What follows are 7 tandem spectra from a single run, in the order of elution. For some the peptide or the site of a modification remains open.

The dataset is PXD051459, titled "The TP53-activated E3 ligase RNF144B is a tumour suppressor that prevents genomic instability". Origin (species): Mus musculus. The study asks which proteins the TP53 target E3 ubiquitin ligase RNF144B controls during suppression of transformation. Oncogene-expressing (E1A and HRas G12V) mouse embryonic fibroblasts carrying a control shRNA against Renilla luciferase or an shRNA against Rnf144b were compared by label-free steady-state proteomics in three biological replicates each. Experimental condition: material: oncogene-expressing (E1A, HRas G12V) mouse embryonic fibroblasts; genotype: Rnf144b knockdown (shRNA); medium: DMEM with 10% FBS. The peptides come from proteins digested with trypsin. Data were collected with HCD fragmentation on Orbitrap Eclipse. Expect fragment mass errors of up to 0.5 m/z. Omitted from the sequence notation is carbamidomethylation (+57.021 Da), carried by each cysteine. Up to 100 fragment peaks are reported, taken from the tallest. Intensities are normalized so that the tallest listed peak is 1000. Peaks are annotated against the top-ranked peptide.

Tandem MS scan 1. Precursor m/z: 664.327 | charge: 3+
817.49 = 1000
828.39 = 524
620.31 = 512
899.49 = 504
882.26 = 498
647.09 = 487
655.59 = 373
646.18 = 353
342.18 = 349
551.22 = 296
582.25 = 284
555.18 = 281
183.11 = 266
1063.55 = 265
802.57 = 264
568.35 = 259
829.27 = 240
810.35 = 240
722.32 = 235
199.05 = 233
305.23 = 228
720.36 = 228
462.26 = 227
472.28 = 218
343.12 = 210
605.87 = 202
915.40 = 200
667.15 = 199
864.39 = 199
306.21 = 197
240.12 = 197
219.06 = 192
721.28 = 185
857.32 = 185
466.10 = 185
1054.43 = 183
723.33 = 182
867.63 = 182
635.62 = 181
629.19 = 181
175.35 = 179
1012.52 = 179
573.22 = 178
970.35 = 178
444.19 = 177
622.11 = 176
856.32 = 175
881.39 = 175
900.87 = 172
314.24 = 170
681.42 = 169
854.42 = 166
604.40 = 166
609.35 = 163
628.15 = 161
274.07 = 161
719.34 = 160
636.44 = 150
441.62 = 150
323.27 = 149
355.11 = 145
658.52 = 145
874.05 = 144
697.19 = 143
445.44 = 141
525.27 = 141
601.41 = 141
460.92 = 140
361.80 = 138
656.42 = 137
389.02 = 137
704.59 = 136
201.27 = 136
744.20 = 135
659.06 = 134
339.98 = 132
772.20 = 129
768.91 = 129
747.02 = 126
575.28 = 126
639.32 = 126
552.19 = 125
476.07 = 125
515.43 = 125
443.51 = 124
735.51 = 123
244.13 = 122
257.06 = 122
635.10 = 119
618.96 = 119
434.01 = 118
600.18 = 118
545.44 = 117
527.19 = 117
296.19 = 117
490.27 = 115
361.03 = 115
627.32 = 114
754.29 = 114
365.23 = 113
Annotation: 828.39 [y8], 899.49 [y9 +A], 1012.52 [y10 +L], 635.62 [y12^2+ +CP], 720.36 [y14^2+ +GL], 768.91 [y15^2+ +P], 817.49 [y16^2+ +P], 257.06 [b2 +QQ], 609.35 [b6], 722.32 [b7 +L], 882.26 [b8 +C], 490.27 [b9^2+ +P], 582.25 [b11^2+ +LA], 864.39 [b8-18], 658.52 [parent-18^3+], 829.27 [y8 isotope]
Sequence: QQTPPGLCPLAGN(+0.98)SVHADK
Assignment confidence: 0.35

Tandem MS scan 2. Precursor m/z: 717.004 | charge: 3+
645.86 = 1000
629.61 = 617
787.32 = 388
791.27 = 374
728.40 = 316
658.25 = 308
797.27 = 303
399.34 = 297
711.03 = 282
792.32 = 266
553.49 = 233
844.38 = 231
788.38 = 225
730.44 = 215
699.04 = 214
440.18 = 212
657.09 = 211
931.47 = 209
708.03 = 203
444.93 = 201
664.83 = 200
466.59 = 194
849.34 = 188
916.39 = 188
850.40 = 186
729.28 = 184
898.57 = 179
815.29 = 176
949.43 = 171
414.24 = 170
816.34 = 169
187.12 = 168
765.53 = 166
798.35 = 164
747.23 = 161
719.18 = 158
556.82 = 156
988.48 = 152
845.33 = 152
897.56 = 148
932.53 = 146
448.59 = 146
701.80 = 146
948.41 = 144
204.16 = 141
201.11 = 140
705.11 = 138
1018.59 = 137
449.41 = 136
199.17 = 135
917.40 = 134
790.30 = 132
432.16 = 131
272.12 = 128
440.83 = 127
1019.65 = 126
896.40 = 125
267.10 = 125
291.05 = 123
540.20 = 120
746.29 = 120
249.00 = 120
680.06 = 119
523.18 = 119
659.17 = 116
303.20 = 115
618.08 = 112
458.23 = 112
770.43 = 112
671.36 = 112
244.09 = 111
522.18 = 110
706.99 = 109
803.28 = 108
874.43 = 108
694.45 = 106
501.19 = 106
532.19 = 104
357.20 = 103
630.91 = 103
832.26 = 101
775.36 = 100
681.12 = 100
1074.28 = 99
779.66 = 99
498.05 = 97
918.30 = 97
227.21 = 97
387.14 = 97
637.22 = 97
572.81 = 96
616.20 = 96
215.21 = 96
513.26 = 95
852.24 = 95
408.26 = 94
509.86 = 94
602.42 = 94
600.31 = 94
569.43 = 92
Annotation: 291.05 [y3 +GSK], 532.19 [y5 +IQ], 629.61 [y6 +P], 730.44 [y7 +T], 787.32 [y8 +G], 916.39 [y9 +E], 630.91 [y13^2+], 272.12 [b3 +AAE], 432.16 [b4 +C], 791.27 [b7 +PDF], 244.09 [a3], 1074.28 [b10 or y11], 788.38 [y8 isotope], 917.40 [y9 isotope]
Sequence: AAECPDFPVSSAEGTPIQGSK with an M+1 precursor
Assignment confidence: 0.98
Modified residues: only the fixed ones
Elemental formula: C91H142N24O34S
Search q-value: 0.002

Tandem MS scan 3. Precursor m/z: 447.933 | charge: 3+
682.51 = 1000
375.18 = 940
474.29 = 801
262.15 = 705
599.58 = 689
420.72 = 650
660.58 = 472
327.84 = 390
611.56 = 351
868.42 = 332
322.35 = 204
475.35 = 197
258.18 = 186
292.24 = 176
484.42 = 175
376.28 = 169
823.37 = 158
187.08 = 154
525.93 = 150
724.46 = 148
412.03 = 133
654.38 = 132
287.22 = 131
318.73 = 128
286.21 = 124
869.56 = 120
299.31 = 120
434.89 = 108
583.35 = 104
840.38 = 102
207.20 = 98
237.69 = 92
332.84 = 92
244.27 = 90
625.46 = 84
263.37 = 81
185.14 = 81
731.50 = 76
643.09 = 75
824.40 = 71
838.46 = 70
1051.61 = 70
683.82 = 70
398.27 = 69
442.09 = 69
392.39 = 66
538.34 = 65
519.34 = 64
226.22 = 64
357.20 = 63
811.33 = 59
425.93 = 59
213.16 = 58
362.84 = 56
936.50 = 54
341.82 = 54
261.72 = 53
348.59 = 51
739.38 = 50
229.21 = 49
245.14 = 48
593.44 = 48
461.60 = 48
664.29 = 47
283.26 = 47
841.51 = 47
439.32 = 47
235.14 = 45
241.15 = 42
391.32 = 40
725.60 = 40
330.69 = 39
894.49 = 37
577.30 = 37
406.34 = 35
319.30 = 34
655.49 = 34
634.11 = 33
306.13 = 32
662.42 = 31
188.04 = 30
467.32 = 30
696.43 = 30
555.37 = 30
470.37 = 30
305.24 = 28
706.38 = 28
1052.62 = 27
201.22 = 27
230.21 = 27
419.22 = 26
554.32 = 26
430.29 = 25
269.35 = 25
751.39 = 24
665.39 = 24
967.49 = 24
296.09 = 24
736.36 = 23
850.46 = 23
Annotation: 262.15 [y2 +SR], 375.18 [y3 +I], 185.14 [b2 +LA], 299.31 [b3 +N], 583.35 [b6 +KVG], 292.24 [b6^2+], 654.38 [b7 +A], 327.84 [b7^2+], 967.49 [b10 +AEI], 484.42 [b10^2+], 357.20 [y3-18], 318.73 [b7-18^2+], 376.28 [y3 isotope], 655.49 [b7 isotope]
Sequence: LANKVGAAEIISR
Assignment confidence: 0.98
Modified residues: none
Elemental formula: C58H104N18O18
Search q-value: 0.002

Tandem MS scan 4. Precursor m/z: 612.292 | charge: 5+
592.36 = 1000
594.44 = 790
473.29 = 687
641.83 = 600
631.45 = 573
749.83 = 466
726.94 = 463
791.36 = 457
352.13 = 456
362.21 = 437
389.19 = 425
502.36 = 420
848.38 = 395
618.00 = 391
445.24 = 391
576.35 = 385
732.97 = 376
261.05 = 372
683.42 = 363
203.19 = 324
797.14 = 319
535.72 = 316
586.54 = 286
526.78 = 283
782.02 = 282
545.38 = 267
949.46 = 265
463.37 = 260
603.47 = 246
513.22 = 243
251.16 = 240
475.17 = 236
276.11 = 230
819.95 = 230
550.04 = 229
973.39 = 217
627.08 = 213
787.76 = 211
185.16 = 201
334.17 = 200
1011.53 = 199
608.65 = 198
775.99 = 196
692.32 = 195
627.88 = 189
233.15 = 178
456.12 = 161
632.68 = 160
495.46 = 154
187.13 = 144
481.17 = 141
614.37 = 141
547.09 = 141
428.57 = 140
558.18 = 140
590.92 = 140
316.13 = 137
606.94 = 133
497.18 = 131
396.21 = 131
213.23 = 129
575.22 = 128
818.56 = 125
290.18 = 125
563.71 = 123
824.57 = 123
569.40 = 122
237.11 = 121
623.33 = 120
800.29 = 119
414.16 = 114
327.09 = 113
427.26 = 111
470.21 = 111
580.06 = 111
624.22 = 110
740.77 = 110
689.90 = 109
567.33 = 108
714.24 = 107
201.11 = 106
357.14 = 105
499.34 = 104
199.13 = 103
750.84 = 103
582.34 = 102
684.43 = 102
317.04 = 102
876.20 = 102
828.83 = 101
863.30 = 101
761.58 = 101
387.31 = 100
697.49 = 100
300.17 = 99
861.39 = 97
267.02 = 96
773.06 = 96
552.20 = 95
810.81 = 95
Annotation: 473.29 [y4], 714.24 [y6 +QL], 861.39 [y7 +F], 267.02 [b2 +EH], 414.16 [b3 +F], 513.22 [b4 +V], 1011.53 [b8], 732.97 [b17^3+], 396.21 [b3-18]
Sequence: EHFVHFLTQCHCYHVAEFQLPQTK with an M+1 precursor
Assignment confidence: 0.99
Modified residues: only the fixed ones
Elemental formula: C139H198N38O37S2
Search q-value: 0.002

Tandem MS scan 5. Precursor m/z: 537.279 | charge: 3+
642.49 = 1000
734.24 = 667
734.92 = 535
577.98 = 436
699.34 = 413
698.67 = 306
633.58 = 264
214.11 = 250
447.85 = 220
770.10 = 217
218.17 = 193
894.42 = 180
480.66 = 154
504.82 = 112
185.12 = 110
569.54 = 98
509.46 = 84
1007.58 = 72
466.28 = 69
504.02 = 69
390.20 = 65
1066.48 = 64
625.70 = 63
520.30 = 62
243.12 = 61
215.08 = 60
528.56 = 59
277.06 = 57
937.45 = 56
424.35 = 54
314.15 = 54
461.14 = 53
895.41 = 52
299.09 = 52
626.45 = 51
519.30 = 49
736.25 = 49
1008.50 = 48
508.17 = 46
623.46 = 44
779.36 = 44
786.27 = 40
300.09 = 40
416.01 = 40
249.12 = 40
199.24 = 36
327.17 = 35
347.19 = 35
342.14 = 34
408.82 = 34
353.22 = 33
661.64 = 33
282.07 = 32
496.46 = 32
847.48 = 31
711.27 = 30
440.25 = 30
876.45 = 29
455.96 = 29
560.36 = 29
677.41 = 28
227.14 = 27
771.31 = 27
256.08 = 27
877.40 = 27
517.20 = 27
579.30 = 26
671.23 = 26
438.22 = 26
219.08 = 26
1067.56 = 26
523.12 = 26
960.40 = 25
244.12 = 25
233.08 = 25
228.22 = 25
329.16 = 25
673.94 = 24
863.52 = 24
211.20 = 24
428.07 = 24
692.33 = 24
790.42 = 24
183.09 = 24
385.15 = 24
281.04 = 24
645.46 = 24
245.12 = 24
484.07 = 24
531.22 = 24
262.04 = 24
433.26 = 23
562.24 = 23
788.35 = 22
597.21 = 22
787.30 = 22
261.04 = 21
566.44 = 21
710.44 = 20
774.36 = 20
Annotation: 218.17 [y2 +AK], 347.19 [y3 +E], 779.36 [y6 +RFE], 894.42 [y7 +N(+0.98)], 447.85 [y7^2+], 1007.58 [y8 +L], 577.98 [y9^2+ +F], 642.49 [y10^2+ +E], 699.34 [y11^2+ +L], 734.24 [y12^2+ +A], 770.10 [y13^2+ +A], 214.11 [b3 +AAA], 327.17 [b4 +L], 633.58 [y10-18^2+], 895.41 [y7 isotope], 1008.50 [y8 isotope]
Sequence: AAALEFLN(+0.98)RFEEAK
Assignment confidence: 0.99
Modified residues: deamidation on N8
Elemental formula: C73H112N18O23
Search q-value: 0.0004

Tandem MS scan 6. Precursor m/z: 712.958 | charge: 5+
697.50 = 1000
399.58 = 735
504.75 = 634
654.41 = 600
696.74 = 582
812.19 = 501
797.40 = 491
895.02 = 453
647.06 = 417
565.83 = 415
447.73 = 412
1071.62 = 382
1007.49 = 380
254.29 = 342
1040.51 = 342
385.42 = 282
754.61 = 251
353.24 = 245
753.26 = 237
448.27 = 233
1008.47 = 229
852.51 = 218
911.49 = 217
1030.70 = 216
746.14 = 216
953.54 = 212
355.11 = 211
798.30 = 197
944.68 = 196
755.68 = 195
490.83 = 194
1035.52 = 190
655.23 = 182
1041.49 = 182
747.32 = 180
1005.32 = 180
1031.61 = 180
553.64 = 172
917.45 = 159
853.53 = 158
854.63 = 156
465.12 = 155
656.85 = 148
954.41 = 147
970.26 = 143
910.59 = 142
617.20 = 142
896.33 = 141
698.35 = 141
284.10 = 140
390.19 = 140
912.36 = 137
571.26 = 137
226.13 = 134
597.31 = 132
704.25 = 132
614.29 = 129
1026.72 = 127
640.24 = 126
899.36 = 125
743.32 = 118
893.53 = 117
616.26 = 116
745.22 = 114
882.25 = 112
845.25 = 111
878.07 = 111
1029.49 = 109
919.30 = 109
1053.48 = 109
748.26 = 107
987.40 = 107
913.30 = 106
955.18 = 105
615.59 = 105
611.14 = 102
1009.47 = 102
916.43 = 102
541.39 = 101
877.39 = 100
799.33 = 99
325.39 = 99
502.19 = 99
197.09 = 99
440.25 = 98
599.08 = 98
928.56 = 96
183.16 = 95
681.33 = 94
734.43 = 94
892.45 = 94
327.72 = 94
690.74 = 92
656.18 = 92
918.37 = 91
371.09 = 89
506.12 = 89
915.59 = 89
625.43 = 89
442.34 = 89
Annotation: 284.10 [y2 +HK], 355.11 [y3 +A], 442.34 [y4 +S], 654.41 [y6 +PD], 753.26 [y7 +V], 852.51 [y8 +V], 1040.51 [y10 +ST], 254.29 [b2 +RP], 797.40 [b6], 399.58 [b6^2+], 447.73 [b7^2+ +P], 1007.49 [b8 +L], 504.75 [b8^2+], 812.19 [b14^2+], 895.02 [b16-18^2+], 226.13 [a2], 647.06 [b11^2+ or y19^3+], 877.39 [b7-17 or y17^2+], 953.54 [y9 or b17^2+], 655.23 [y6 isotope], 798.30 [b6 isotope], 1008.47 [b8 isotope], 1041.49 [y10 isotope]
Sequence: RPHDYQPLPGMSENPSVYVPGVVSTVVPDSAHK with an M+1 precursor
Assignment confidence: 0.40
Close rivals: RPHDYQ(+0.98)PLPGMSENPSVYVPGVVSTVVPDSAHK, 0.25; RPHDYQPLPGMSEN(+0.98)PSVYVPGVVSTVVPDSAHK, 0.25

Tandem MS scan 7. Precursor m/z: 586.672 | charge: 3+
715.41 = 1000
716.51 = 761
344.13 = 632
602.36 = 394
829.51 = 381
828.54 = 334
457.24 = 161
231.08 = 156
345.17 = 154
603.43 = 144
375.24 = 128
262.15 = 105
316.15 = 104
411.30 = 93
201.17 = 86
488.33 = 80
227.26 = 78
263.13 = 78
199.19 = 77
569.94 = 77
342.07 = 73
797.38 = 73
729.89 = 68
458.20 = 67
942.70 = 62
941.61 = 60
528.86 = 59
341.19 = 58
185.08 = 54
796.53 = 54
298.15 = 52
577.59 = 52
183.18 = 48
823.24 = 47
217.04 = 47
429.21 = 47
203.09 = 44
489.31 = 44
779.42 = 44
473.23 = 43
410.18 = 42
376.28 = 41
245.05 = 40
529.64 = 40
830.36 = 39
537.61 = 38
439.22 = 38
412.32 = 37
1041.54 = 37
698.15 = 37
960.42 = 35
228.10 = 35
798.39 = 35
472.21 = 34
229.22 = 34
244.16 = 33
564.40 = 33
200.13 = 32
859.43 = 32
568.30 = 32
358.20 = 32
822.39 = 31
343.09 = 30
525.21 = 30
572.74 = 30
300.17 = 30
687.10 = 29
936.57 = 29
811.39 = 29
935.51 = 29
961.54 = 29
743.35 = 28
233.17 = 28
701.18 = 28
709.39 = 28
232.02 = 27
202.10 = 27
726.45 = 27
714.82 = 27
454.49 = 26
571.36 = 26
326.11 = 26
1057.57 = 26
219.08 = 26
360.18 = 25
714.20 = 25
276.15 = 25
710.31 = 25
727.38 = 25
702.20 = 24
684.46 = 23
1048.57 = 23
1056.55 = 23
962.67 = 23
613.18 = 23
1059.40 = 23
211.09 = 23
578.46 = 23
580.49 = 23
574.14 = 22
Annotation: 375.24 [y3 +SIR], 488.33 [y4 +L], 602.36 [y5 +N], 715.41 [y6 +L], 227.26 [b2 +IL], 684.46 [b7], 797.38 [b8 +I], 376.28 [y3 isotope], 603.43 [y5 isotope], 798.39 [b8 isotope]
Sequence: ILVATDAIGMGLNLSIR with an M+1 precursor
Assignment confidence: 0.95
Modified residues: none
Elemental formula: C77H137N21O23S
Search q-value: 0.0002